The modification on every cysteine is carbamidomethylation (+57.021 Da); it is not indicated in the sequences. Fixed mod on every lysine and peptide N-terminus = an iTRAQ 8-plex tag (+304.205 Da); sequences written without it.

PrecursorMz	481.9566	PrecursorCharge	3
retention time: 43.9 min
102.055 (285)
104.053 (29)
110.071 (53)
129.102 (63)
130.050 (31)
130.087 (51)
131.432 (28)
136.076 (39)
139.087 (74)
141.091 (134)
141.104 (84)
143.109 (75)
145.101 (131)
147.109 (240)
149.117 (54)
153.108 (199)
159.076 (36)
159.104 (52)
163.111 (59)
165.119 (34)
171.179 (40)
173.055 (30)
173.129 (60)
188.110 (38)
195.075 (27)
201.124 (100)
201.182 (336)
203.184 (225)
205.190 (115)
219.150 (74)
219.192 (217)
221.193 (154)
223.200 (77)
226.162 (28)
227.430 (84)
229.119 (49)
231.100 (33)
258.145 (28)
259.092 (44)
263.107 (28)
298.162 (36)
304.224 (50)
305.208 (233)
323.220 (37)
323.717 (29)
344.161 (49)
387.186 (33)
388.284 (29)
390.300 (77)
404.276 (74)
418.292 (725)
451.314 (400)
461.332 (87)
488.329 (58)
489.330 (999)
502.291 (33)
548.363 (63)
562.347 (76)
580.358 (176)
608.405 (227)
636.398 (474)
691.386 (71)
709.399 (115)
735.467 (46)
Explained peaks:
451.314,y1 +K
226.162,y1 2+
580.358,y2 +E
709.399,y3 +E
418.292,b1 +L
489.330,b2 +A
636.398,b3 +F
735.467,b4 +V
562.347,y2-H2O
691.386,y3-H2O
390.300,a1
461.332,a2
608.405,a3
201.124,internal VE-CO
229.119,internal VE
259.092,internal EE
102.055,E immonium
305.208,tag ion
Proposed peptide: LAFVEEK, 0.98
Modifications: only the fixed ones | Mass error: -7.9 ppm | Matched intensity: 54% | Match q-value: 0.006

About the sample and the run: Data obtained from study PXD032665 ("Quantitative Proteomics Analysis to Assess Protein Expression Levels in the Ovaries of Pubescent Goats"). The biological source of the sample is Capra hircus. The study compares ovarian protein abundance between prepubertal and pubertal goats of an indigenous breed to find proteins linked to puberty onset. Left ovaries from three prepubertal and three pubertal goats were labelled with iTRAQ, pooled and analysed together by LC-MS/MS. Experimental condition: strain: Anhui white goat; material: ovary; itraq mix: prepubertal and pubertal ovaries. Digestion was done with trypsin. Note that the instrument was Q Exactive HF.